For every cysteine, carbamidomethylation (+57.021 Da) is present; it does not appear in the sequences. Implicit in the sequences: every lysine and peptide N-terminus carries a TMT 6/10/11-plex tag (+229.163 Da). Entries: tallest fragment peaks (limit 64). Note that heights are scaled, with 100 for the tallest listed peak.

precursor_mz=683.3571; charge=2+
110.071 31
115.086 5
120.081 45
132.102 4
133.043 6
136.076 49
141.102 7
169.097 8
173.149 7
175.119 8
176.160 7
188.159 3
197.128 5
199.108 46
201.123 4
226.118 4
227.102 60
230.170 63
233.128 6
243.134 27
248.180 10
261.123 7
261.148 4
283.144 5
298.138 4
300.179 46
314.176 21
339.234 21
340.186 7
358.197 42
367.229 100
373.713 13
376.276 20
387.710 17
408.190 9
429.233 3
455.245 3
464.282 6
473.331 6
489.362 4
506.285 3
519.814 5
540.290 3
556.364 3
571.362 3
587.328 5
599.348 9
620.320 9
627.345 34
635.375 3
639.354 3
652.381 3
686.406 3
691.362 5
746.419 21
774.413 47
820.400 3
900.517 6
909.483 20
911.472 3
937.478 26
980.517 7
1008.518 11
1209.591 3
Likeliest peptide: HPYFYAPEL (0.99)
Modifications: only the fixed ones; Calculated monoisotopic mass: 1364.6968 Da; Error: +2.1 ppm; Share of listed intensity explained: 75%; Backbone bonds with an ion: 7 of 8; Observed mass: 1364.700 Da
Peak identities:
m/z 367.229: b1
m/z 230.170: whole tag
m/z 227.102: PE internal
m/z 136.076: Imm-Y
m/z 774.413: b4
m/z 199.108: PE-CO internal
m/z 120.081: Imm-F
m/z 358.197: y3
m/z 627.345: b3
m/z 110.071: Imm-H
m/z 243.134: y2-H2O
m/z 937.478: b5
m/z 339.234: a1
m/z 746.419: a4
m/z 909.483: a5
m/z 387.710: b4++
m/z 1008.518: b6
m/z 599.348: a3
m/z 408.190: PYF internal
m/z 169.097: AP internal
m/z 141.102: AP-CO internal
m/z 980.517: a6
m/z 261.123: PY internal
m/z 340.186: y3-H2O
m/z 464.282: b2
m/z 233.128: PY-CO internal
m/z 298.138: APE internal
m/z 132.102: y1
m/z 429.233: y4

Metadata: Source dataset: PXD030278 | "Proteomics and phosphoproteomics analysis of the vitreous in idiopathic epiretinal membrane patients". Material from Homo sapiens was analysed. Sample conditions: material: vitreous humor. The peptides come from proteins digested with trypsin. The fragmentation method was HCD, and the measurements were made on Orbitrap Exploris 480.